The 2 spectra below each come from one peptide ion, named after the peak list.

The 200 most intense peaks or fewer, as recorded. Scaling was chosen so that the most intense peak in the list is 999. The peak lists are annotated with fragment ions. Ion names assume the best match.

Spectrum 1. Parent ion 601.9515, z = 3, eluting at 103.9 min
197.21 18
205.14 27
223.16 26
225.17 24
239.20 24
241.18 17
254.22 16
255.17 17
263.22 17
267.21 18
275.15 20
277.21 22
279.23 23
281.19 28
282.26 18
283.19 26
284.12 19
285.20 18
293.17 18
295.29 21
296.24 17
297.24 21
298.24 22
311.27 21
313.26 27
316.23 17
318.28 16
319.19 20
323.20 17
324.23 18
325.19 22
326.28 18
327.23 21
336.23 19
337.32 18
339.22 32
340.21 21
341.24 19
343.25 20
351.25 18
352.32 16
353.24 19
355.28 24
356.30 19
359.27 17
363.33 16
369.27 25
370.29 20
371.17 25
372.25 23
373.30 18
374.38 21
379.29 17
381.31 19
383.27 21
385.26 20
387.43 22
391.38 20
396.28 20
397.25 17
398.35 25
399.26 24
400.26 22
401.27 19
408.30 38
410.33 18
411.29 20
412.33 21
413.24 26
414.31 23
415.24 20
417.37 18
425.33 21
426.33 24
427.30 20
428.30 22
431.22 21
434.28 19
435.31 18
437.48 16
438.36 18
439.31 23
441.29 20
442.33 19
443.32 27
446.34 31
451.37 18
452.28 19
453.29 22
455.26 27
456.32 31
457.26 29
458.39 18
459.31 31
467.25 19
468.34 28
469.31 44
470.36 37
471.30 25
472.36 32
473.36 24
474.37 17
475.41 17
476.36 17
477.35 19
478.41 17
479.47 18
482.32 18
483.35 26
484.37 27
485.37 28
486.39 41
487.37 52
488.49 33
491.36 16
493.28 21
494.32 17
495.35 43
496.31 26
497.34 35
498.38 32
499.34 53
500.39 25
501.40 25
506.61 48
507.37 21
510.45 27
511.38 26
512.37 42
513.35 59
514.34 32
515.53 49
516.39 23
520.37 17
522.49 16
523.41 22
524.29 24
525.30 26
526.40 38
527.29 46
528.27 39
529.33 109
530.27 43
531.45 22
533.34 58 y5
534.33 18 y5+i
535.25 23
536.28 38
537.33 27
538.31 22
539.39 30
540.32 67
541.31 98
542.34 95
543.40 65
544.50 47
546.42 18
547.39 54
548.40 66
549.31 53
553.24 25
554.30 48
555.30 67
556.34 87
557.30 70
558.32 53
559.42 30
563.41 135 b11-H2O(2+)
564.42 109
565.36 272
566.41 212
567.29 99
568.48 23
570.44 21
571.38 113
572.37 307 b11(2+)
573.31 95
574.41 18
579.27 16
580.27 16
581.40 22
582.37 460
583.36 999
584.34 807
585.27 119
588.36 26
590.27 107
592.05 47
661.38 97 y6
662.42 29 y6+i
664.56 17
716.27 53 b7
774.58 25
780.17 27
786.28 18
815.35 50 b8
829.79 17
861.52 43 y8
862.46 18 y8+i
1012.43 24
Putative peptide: [Gln->pyro-Glu]-QAEM[Oxidation]EGAVQSIQGELSK
How sure: 90%

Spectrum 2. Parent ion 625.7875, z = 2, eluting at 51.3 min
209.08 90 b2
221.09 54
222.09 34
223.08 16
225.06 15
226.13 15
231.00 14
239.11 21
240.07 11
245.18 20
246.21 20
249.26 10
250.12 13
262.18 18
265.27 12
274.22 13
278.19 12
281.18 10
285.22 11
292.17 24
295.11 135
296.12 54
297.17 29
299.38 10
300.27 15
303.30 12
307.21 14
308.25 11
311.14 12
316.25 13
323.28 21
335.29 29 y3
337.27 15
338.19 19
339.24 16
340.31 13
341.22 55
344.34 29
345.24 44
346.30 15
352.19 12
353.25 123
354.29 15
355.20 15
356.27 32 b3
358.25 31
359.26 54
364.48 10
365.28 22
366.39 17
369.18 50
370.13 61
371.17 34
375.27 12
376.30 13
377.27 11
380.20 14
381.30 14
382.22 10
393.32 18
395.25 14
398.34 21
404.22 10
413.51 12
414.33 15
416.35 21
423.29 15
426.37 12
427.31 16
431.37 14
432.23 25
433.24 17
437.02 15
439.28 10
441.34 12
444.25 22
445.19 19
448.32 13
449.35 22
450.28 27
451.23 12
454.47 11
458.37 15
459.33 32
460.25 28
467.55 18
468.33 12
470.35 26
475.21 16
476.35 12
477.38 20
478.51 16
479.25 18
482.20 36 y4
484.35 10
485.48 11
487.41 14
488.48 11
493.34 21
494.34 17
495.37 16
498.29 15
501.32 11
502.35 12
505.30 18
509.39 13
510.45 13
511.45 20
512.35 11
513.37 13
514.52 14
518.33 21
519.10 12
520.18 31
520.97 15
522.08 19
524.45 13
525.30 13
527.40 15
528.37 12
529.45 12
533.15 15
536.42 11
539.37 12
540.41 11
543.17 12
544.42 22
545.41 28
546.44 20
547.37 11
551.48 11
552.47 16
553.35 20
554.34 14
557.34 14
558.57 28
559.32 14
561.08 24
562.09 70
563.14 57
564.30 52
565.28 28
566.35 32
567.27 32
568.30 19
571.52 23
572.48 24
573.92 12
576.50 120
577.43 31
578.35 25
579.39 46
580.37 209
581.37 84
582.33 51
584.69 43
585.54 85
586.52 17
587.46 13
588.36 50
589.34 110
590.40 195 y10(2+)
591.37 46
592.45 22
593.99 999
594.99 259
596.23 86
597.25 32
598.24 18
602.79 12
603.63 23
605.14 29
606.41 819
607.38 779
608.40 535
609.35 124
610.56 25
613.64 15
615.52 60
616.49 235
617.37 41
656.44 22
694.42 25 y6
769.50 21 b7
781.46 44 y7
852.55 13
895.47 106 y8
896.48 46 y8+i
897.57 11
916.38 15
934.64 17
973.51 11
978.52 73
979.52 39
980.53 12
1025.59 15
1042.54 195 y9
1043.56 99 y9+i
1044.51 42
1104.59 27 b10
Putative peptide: AHM[Oxidation]NSVLM[Oxidation]GMK
How sure: 85%
Alternatives: AHM[Oxidation]NSVLMGM[Oxidation]K, probability 15%
Positional isomers that this scan does not fully resolve.

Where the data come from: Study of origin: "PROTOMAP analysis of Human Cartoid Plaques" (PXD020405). Sample species: Homo sapiens. The study compares the proteome of ruptured (ulcerated) regions of human carotid atherosclerotic plaques with stable plaque tissue from the same specimens, using the PROTOMAP approach. For digestion, trypsin was used. Ion dissociation was performed by CID. Expect fragment mass errors of up to 0.5 m/z.